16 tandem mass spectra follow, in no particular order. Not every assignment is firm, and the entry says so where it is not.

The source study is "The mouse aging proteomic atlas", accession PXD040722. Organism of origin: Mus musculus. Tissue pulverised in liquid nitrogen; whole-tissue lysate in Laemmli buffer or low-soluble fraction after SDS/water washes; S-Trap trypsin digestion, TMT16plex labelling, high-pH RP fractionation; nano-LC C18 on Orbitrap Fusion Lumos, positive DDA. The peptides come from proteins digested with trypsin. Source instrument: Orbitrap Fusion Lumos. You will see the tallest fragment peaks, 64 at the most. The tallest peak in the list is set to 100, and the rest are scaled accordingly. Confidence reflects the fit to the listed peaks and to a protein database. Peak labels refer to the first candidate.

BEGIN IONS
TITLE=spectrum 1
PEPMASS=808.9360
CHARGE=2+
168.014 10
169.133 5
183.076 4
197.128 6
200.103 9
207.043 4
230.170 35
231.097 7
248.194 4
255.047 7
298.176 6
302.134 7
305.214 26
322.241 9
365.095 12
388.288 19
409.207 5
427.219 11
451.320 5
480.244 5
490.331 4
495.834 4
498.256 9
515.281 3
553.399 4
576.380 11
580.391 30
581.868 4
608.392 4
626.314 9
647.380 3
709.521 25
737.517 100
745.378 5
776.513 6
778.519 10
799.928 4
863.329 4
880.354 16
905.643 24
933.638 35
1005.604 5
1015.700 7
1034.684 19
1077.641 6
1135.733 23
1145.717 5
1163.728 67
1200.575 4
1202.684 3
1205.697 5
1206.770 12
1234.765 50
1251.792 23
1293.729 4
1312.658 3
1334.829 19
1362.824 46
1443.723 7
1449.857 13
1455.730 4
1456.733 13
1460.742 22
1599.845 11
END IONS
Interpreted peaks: {"y1+ +C[+45.9877]": 168.014, "y2+ +S": 255.047, "y8+": 880.354, "b1+ +[+304.2071]-K[+304.2071]": 737.517, "b3+ +PV": 933.638, "b4+ +T": 1034.684, "b5+ +E": 1163.728, "b6+ +A": 1234.765, "b7+ +Q": 1362.824, "b8+ +S": 1449.857, "y3-H2O+": 365.095, "y8-NH3+": 863.329, "b5-H2O+": 1145.717, "a1+": 709.521, "a3+": 905.643, "a5+": 1135.733, "a6+": 1206.770, "a7+": 1334.829, "precursor-H2O++": 799.928, "internal PV-CO": 169.133, "internal PV": 197.128, "internal AQ": 200.103, "internal TE": 231.097, "internal PVT": 298.176, "internal TEA": 302.134, "internal PVTE": 427.219, "internal PVTEA": 498.256, "internal PVTEAQ": 626.314, "intact tag": 305.214}
Call: [+304.2071]-K[+304.2071]PVTEAQSC[+45.9877] [highly likely]

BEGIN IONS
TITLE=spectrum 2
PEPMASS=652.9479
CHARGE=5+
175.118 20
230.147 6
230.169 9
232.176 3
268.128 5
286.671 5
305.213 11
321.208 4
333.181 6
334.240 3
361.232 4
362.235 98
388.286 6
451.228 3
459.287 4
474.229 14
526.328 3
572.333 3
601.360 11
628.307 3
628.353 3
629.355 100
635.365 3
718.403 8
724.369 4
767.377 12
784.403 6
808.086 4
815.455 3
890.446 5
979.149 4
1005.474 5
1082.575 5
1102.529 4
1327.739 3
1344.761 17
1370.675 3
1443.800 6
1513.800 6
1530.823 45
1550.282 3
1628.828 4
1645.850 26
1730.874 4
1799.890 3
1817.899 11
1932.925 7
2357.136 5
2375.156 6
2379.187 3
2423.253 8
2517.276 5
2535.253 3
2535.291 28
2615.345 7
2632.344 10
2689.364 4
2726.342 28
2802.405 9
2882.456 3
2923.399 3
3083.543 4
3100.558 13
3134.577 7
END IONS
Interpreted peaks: {"y1+ +R": 175.118, "y21+++": 808.086, "y22+ +P(ox)": 2535.291, "y23+ +P": 2632.344, "y24+ +G": 2689.364, "y25+ +P(ox)": 2802.405, "b1+ +(tmtpro)-G": 362.235, "b2+ +P": 459.287, "b3+ +P(ox)": 572.333, "b4+ +G": 629.355, "y22-H2O+": 2517.276, "y26-NH3+": 2882.456, "a1+": 334.240, "a4+": 601.360, "internal PP(ox)G": 268.128, "intact tag": 305.213}
Call: (tmtpro)-GPP(ox)GPP(ox)GLK(tmtpro)GTQGEEGP(ox)IGP(ox)FGELGSR [less likely] or (tmtpro)-GPP(ox)GP(ox)P(ox)GLK(tmtpro)GTQGEEGP(ox)IGPFGELGSR [less likely] or (tmtpro)-GPP(ox)GP(ox)P(ox)GLK(tmtpro)GTQGEEGPIGP(ox)FGELGSR [less likely]
These differ only in where the modification sits.

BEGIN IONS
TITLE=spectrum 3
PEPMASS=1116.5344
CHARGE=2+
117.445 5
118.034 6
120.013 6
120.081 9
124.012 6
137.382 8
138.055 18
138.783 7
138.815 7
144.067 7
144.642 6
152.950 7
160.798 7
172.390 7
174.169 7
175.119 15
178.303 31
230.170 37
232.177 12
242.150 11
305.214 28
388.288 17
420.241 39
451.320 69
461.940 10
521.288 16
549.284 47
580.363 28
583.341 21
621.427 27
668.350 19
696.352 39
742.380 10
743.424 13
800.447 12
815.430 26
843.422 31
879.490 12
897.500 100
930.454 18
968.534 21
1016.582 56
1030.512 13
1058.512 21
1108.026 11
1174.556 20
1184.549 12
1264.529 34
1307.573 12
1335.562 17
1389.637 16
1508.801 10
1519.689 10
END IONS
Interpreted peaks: {"y1+ +K[+304.2071]": 451.320, "y2+ +E": 580.363, "y3+ +Y": 743.424, "y4+ +G": 800.447, "y5+ +P": 897.500, "y6+ +A": 968.534, "y8+ +GC[+45.9877]": 1174.556, "y10+ +SQ": 1389.637, "b1+ +[+304.2071]-D": 420.241, "b2+ +E": 549.284, "b3+ +F": 696.352, "b4+ +F": 843.422, "b5+ +S": 930.454, "b6+ +Q": 1058.512, "b8+ +GC[+45.9877]": 1264.529, "b9+ +A": 1335.562, "y5-H2O+": 879.490, "y11-NH3+": 1519.689, "a2+": 521.288, "a4+": 815.430, "a6+": 1030.512, "a9+": 1307.573, "precursor-NH3++": 1108.026, "immonium F": 120.081, "intact tag": 305.214}
Call: [+304.2071]-DEFFSQGC[+45.9877]APGYEK[+304.2071] [highly likely]

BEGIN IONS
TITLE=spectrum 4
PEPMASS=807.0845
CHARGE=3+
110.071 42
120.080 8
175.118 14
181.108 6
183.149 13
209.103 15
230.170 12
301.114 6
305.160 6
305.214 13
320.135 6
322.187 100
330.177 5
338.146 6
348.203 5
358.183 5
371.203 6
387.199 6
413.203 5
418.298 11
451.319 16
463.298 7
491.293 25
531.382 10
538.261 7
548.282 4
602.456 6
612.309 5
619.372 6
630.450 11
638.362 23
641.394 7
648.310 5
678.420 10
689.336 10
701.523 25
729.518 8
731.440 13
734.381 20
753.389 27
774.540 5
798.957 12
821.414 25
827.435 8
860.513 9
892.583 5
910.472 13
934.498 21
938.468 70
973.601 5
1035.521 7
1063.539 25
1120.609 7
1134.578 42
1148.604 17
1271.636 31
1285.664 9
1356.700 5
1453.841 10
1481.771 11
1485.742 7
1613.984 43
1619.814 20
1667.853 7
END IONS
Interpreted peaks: {"y1+ +R": 175.118, "y2+ +F": 322.187, "y4+ +TD": 538.261, "y6+ +PV": 734.381, "y7+ +S": 821.414, "y8+ +L": 934.498, "y9+ +E": 1063.539, "y10+ +A": 1134.578, "y11+ +H": 1271.636, "y13+ +PI": 1481.771, "b1+ +(tmtpro)-W": 491.293, "b2+ +F": 638.362, "b3+ +N(deam)": 753.389, "b5+ +GQ": 938.468, "b6+ +P": 1035.521, "b7+ +I": 1148.604, "b8+ +H": 1285.664, "b9+ +A": 1356.700, "b10+ +E": 1485.742, "y2-NH3+": 305.160, "b12-H2O+": 1667.853, "a1+": 463.298, "a5+": 910.472, "a7+": 1120.609, "internal HA-CO": 181.108, "internal HA": 209.103, "internal N(deam)GQ": 301.114, "internal HAE-H2O": 320.135, "internal HAE": 338.146, "internal PIH": 348.203, "internal PVTD": 413.203, "internal PIHAE": 548.282, "immonium H": 110.071, "immonium F": 120.080, "intact tag": 305.214}
Call: (tmtpro)-WFN(deam)GQPIHAELSPVTDFR [almost certain]

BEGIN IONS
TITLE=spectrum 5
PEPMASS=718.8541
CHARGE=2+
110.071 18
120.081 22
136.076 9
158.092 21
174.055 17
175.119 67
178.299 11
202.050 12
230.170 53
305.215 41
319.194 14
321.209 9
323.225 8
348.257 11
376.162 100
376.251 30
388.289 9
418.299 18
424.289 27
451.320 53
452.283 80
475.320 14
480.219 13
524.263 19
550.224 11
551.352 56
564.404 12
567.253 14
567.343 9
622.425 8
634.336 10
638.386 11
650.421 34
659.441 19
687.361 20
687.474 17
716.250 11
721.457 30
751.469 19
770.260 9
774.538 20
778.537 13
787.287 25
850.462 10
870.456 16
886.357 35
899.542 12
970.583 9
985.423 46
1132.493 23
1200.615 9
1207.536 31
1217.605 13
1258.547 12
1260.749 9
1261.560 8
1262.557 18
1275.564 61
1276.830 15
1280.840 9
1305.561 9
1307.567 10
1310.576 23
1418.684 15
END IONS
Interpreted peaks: {"y1+ +R": 175.119, "y3+ +SW[+31.9898]": 480.219, "y4+ +S": 567.253, "y5+ +C[+45.9877]": 716.250, "y6+ +A": 787.287, "y7+ +V": 886.357, "y8+ +V": 985.423, "b1+ +[+304.2071]-F": 452.283, "b2+ +V": 551.352, "b3+ +V": 650.421, "b4+ +A": 721.457, "b5+ +C[+45.9877]": 870.456, "y1-NH3+": 158.092, "y2-NH3+": 376.162, "y4-NH3+": 550.224, "y6-NH3+": 770.260, "a1+": 424.289, "a3+": 622.425, "immonium F": 120.081, "intact tag": 305.215}
Call: [+304.2071]-FVVAC[+45.9877]SSW[+31.9898]R [about even]

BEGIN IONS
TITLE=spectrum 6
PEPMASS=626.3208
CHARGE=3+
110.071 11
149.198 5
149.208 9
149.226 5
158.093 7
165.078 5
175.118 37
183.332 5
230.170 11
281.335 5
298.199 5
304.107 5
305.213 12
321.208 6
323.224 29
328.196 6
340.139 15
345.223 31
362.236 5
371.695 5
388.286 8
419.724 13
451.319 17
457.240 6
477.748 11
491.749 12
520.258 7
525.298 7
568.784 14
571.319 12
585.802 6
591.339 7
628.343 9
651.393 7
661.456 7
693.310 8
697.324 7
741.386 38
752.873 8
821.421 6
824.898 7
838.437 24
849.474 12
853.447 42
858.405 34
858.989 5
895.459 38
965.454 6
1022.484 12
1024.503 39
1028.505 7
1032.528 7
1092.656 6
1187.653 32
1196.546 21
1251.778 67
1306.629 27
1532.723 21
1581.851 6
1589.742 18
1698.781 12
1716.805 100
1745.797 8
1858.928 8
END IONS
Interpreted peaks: {"y1+ +R": 175.118, "y3+ +GL": 345.223, "y5+ +PE": 571.319, "y6+ +G": 628.343, "y7+ +P(ox)": 741.386, "y8+ +P": 838.437, "y8++": 419.724, "y9+ +G": 895.459, "y10+ +E": 1024.503, "y12+ +GD": 1196.546, "b1+ +(tmtpro)-G": 362.236, "b2+ +Y": 525.298, "b5+ +RGD": 853.447, "b6++ +E": 491.749, "b7++ +G": 520.258, "b8++ +P": 568.784, "b10+ +P(ox)G": 1306.629, "b12+ +PE": 1532.723, "b13+ +G": 1589.742, "y1-NH3+": 158.093, "y3-NH3+": 328.196, "y4-NH3+": 457.240, "y8-NH3+": 821.421, "b6-NH3+": 965.454, "b7-NH3+": 1022.484, "intact tag": 305.213}
Call: (tmtpro)-GYRGDEGPP(ox)GPEGLR [highly likely]

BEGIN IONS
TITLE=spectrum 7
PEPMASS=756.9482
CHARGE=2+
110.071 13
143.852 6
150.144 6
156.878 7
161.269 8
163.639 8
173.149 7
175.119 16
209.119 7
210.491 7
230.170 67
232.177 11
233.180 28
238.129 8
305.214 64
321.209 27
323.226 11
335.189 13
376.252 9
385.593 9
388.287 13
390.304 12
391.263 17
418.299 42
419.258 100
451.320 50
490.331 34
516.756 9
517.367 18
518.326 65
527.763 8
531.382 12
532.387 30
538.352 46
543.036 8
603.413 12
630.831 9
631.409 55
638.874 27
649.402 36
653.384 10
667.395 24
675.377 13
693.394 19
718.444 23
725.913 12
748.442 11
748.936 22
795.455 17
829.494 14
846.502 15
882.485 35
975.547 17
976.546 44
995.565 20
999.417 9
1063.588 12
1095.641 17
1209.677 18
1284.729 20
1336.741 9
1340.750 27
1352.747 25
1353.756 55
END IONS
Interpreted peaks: {"y1+ +K(tmtpro)": 451.320, "y2+ +S": 538.352, "y3+ +E": 667.395, "y4+ +Q": 795.455, "y5+ +S": 882.485, "y6+ +L": 995.565, "b1+ +(tmtpro)-N": 419.258, "b2+ +V": 518.326, "b3+ +L": 631.409, "b4+ +S": 718.444, "b5+ +Q": 846.502, "b6+ +E": 975.547, "a1+": 391.263, "a2+": 490.331, "a3+": 603.413, "precursor-NH3++": 748.442, "intact tag": 305.214}
Call: (tmtpro)-NVLSQESK(tmtpro) [almost certain]

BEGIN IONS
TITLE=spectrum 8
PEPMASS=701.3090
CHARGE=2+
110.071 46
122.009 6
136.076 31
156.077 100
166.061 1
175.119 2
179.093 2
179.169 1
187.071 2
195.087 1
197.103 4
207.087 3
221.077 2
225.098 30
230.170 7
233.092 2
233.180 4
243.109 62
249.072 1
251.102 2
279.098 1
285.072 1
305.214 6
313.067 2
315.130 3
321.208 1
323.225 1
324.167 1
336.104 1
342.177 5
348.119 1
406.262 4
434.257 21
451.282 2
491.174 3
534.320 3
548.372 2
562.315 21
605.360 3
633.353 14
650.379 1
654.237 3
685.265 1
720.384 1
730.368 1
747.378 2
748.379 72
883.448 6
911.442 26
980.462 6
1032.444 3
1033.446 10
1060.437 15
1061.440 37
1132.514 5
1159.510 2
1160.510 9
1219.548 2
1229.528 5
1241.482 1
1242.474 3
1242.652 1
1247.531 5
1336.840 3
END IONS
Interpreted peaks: {"y1+ +H": 156.077, "y2+ +S": 243.109, "y3+ +V": 342.177, "y4+ +C[+45.9877]": 491.174, "y5+ +Y": 654.237, "b1+ +[+304.2071]-E": 434.257, "b2+ +Q": 562.315, "b3+ +A": 633.353, "b4+ +D": 748.379, "b5+ +Y": 911.442, "b6+ +C[+45.9877]": 1060.437, "b7+ +V": 1159.510, "y2-H2O+": 225.098, "y3-H2O+": 324.167, "b4-H2O+": 730.368, "a1+": 406.262, "a2+": 534.320, "a3+": 605.360, "a4+": 720.384, "a5+": 883.448, "a6+": 1032.444, "internal AD": 187.071, "internal C[+45.9877]V-CO": 221.077, "internal C[+45.9877]V": 249.072, "internal DY-CO": 251.102, "internal DY": 279.098, "internal YC[+45.9877]-CO": 285.072, "internal YC[+45.9877]": 313.067, "internal QAD": 315.130, "internal C[+45.9877]VS": 336.104, "immonium H": 110.071, "immonium Y": 136.076, "intact tag": 305.214}
Call: [+304.2071]-EQADYC[+45.9877]VSH [highly likely]

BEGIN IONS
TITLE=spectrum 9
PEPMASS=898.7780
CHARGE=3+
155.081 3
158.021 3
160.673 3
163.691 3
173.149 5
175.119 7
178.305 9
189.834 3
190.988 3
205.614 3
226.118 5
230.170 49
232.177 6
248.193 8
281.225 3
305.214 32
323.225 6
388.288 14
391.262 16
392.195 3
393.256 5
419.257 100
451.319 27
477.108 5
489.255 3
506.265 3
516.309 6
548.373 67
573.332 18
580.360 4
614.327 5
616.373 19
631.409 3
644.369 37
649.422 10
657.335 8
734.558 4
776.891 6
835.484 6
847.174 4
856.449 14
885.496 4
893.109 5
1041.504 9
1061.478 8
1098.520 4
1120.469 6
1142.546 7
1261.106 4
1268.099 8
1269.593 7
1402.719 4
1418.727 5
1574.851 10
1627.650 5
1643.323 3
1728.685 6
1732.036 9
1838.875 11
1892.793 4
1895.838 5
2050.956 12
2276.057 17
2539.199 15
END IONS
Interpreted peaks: {"y1+ +K[+304.2071]": 451.319, "y2+ +P": 548.373, "y3+ +T": 649.422, "y5+ +GE": 835.484, "y7+ +GC[+45.9877]": 1041.504, "y8+ +T": 1142.546, "y9+ +K[+304.2071]": 1574.851, "y11+ +C[+45.9877]D": 1838.875, "y13+ +PN[+0.9840]": 2050.956, "y16+ +PGA": 2276.057, "b1+ +[+304.2071]-N": 419.257, "b2+ +P": 516.309, "b3+ +G": 573.332, "b4+ +A": 644.369, "b6+ +PN[+0.9840]": 856.449, "b8+ +C[+45.9877]D": 1120.469, "b9++ +K[+304.2071]": 776.891, "y3-H2O+": 631.409, "a1+": 391.262, "a4+": 616.373, "precursor-NH3+++": 893.109, "internal PG": 155.081, "internal PGA": 226.118, "internal PN[+0.9840]C[+45.9877]D": 477.108, "intact tag": 305.214}
Call: [+304.2071]-NPGAPN[+0.9840]C[+45.9877]DK[+304.2071]TGC[+45.9877]GETPK[+304.2071] [highly likely]

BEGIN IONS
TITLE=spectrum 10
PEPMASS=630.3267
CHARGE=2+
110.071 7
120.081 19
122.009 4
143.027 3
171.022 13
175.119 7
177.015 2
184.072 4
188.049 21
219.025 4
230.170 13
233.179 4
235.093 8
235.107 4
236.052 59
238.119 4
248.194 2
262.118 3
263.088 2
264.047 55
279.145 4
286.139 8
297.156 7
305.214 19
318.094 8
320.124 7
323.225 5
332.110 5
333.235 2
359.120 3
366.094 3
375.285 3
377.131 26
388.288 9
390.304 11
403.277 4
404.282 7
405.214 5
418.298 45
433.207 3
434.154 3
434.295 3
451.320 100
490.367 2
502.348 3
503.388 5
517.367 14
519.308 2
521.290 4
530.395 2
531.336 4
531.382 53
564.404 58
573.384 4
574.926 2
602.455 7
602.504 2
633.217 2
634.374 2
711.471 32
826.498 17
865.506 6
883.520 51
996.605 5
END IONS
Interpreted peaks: {"y1+ +K[+304.2071]": 451.320, "y2+ +L": 564.404, "y3+ +F": 711.471, "y4+ +D": 826.498, "y5+ +G": 883.520, "y6+ +I": 996.605, "b2+ +NC[+45.9877]": 264.047, "b3+ +I": 377.131, "b4+ +G": 434.154, "y1-NH3+": 434.295, "y5-H2O+": 865.506, "b3-H2O+": 359.120, "a2+": 236.052, "internal C[+45.9877]I-CO": 235.093, "internal C[+45.9877]I": 263.088, "internal IGD": 286.139, "internal GDF": 320.124, "internal IGDF": 433.207, "immonium F": 120.081, "intact tag": 305.214}
Call: NC[+45.9877]IGDFLK[+304.2071] [highly likely]

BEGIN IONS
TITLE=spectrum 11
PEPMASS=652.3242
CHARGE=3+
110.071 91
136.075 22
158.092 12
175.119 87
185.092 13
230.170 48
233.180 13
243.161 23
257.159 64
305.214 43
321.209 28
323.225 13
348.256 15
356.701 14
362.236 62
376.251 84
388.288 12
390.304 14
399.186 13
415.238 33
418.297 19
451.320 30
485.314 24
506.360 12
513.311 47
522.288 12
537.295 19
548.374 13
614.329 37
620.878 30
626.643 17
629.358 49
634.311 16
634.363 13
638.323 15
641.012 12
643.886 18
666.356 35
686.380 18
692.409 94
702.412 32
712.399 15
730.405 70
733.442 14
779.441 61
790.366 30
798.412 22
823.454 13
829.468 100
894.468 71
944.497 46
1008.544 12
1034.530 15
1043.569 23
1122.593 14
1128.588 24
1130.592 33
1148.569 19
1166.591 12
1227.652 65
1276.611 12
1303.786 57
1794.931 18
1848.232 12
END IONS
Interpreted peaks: {"y1+ +R": 175.119, "y5+": 666.356, "y6+ +L": 779.441, "y7+ +D": 894.468, "b1+ +[+304.2071]-A": 376.251, "b2+ +H": 513.311, "b2++": 257.159, "b4+ +C[+45.9877]Q": 790.366, "y1-NH3+": 158.092, "y9-NH3+": 1148.569, "y10-H2O++": 638.323, "a1+": 348.256, "a2+": 485.314, "a3+": 634.311, "immonium H": 110.071, "immonium Y": 136.075, "intact tag": 305.214}
Call: [+304.2071]-AHC[+45.9877]QN[+0.9840]RDLSQYIR [about even] or [+304.2071]-AHC[+45.9877]Q[+0.9840]NRDLSQYIR [less likely]

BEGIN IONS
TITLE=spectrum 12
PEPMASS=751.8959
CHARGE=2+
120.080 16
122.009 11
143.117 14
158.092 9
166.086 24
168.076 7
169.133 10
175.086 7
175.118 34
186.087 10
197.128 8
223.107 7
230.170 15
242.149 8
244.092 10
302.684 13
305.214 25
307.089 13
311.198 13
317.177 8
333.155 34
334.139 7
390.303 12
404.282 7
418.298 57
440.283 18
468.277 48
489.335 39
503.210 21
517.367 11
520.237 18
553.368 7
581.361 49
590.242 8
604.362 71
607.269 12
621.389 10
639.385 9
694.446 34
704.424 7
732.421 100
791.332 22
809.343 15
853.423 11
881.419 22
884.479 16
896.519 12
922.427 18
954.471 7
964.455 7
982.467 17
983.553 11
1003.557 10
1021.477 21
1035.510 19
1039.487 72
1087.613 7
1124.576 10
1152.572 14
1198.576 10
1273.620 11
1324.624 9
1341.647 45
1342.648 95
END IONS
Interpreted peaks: {"y1+ +R": 175.118, "y4+ +PVC[+45.9877]": 520.237, "y5+ +S": 607.269, "y6+ +W[+15.9949]": 809.343, "y7+ +I": 922.427, "y8+ +I": 1035.510, "b1+ +[+304.2071]-Y": 468.277, "b2+ +I": 581.361, "b3+ +I": 694.446, "b4+ +W[+15.9949]": 896.519, "b5+ +S": 983.553, "y1-NH3+": 158.092, "y2-NH3+": 307.089, "y4-NH3+": 503.210, "y5-NH3+": 590.242, "y6-H2O+": 791.332, "a1+": 440.283, "a2+": 553.368, "intact tag": 305.214}
Call: [+304.2071]-YIIW[+15.9949]SPVC[+45.9877]R [about even]

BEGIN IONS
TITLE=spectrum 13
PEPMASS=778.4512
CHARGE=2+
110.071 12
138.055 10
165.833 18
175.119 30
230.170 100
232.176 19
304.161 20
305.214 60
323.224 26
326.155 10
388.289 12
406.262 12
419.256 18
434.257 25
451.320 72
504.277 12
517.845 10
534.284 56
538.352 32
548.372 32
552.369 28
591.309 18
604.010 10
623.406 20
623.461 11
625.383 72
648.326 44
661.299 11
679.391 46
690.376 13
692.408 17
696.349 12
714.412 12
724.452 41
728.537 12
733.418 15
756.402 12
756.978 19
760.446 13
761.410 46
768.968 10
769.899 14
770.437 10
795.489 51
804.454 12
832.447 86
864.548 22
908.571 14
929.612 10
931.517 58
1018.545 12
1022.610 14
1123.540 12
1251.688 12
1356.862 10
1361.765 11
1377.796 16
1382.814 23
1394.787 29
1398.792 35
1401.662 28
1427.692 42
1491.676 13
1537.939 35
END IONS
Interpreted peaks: {"y1+ +K(tmtpro)": 451.320, "y2+ +S": 538.352, "y3+ +S": 625.383, "y4+ +V": 724.452, "y5+ +A": 795.489, "y6+ +L": 908.571, "y7+ +N": 1022.610, "b1+ +(tmtpro)-N": 419.256, "b2+ +N(deam)": 534.284, "b3+ +N": 648.326, "b4+ +L": 761.410, "b5+ +A": 832.447, "b6+ +V": 931.517, "b7+ +S": 1018.545, "a4+": 733.418, "a5+": 804.454, "intact tag": 305.214}
Call: (tmtpro)-NN(deam)NLAVSSK(tmtpro) [almost certain]

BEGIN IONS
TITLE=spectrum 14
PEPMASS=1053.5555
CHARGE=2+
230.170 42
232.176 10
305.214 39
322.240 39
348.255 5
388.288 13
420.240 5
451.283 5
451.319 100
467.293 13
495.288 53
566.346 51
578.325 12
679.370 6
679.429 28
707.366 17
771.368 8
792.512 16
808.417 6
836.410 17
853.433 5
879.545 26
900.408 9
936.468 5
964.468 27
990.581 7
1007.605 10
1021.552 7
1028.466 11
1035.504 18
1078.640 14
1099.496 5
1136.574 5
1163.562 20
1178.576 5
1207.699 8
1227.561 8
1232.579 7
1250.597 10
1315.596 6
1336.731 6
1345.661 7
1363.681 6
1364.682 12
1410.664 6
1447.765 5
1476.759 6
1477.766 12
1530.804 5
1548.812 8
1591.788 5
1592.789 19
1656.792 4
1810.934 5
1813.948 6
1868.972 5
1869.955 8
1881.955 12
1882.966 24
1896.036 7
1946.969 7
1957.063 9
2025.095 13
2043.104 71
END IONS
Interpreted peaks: {"y1+ +K(tmtpro)": 451.319, "y2+ +D": 566.346, "y3+ +I": 679.429, "y4+ +L": 792.512, "y5+ +S": 879.545, "y6+ +Q": 1007.605, "y7+ +A": 1078.640, "b1+ +(tmtpro)-W(kyn)": 495.288, "b3+ +M(ox)E": 771.368, "b4+ +E": 900.408, "b5+ +Q": 1028.466, "b6+ +A": 1099.496, "b7+ +Q": 1227.561, "y6-NH3+": 990.581, "y10-NH3+": 1447.765, "b2-CH4SO+": 578.325, "b3-CH4SO+": 707.366, "b4-CH4SO+": 836.410, "b5-CH4SO+": 964.468, "b6-CH4SO+": 1035.504, "b7-CH4SO+": 1163.562, "b8-CH4SO+": 1250.597, "b9-CH4SO+": 1363.681, "b10-CH4SO+": 1476.759, "b11-CH4SO+": 1591.788, "a1+": 467.293, "precursor-CH4SO++": 1021.552, "intact tag": 305.214}
Call: (tmtpro)-W(kyn)M(ox)EEQAQSLIDK(tmtpro) [highly likely]

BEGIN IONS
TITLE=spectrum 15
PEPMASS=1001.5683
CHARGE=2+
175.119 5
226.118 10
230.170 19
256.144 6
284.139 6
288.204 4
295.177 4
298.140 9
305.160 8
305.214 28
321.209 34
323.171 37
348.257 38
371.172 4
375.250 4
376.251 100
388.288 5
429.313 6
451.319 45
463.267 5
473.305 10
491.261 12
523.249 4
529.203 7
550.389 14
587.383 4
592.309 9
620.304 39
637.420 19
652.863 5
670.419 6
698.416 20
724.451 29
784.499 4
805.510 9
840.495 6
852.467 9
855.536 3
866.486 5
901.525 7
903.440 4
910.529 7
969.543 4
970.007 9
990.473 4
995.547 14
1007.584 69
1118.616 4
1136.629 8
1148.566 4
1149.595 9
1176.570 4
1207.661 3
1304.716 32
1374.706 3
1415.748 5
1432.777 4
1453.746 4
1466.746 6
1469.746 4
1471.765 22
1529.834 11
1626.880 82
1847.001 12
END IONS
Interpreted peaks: {"y1+ +K(tmtpro)": 451.319, "y2+ +V": 550.389, "y3+ +S": 637.420, "y4+ +S": 724.451, "y5+ +W": 910.529, "y6+ +P": 1007.584, "y7+ +E": 1136.629, "y8+ +A": 1207.661, "y9+ +P": 1304.716, "y9++": 652.863, "y10+ +Q": 1432.777, "y11+ +P": 1529.834, "y12+ +P": 1626.880, "b1+ +(tmtpro)-A": 376.251, "b2+ +P": 473.305, "b4+ +PQ": 698.416, "b7+ +PAE": 995.547, "y7-H2O+": 1118.616, "y10-NH3+": 1415.748, "a1+": 348.257, "a4+": 670.419, "internal PQ": 226.118, "internal PW-CO": 256.144, "internal PW": 284.139, "internal PAE": 298.140, "internal PPQ": 323.171, "internal PWS": 371.172, "internal PPQPA": 491.261, "internal PQPAE": 523.249, "internal PPQPAE": 620.304, "intact tag": 305.214}
Call: (tmtpro)-APPQPAEPWSSVK(tmtpro) [almost certain]

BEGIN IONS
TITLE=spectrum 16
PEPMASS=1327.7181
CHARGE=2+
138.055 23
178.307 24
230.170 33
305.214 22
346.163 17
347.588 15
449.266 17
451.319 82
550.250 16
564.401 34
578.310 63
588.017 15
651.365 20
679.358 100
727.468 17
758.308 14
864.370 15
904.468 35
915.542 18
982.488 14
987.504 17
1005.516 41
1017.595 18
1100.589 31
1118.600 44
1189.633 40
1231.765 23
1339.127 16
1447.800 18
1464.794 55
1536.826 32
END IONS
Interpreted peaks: {"y1+ +K(tmtpro)": 451.319, "y2+ +L": 564.401, "y3+ +Y": 727.468, "y5+ +ST": 915.542, "y10+": 1464.794, "b2+ +(tmtpro)-GS": 449.266, "b3+ +E": 578.310, "b4+ +T": 679.358, "b6+ +PQ": 904.468, "b7+ +T": 1005.516, "b8+ +I": 1118.600, "b9+ +A": 1189.633, "b7-H2O+": 987.504, "b8-H2O+": 1100.589, "a4+": 651.365, "internal PSTYT": 550.250, "intact tag": 305.214}
Call: (tmtpro)-GSETPQTIAPSTYTSTYLK(tmtpro) isolated at M+1 [almost certain]